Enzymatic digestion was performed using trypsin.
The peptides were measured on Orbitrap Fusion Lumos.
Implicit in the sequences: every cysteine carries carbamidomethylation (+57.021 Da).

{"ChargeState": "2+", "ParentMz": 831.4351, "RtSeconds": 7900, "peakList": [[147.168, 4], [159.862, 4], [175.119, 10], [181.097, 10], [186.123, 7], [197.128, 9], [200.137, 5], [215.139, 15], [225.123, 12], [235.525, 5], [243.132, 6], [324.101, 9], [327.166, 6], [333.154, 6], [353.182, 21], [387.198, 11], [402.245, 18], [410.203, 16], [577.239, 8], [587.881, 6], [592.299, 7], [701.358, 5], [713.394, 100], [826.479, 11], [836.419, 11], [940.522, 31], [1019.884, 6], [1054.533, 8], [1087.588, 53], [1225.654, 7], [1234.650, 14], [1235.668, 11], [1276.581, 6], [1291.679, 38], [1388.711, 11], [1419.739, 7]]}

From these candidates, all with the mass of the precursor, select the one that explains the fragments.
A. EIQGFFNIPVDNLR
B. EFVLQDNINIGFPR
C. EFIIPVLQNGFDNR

A. Number of matched b and y ions: 10 for A, 1 for B and 1 for C.

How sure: 99%
Annotation: 175.12 y1, 402.25 y3, 713.39 y6, 826.48 y7, 940.52 y8, 1087.59 y9, 1234.65 y10, 1291.68 y11, 1419.74 y12, 243.13 b2, 225.12 b2-H2O, 353.18 b3-H2O, 410.20 b4-H2O, 215.14 a2, 197.13 internal-PV, 333.15 internal-QGF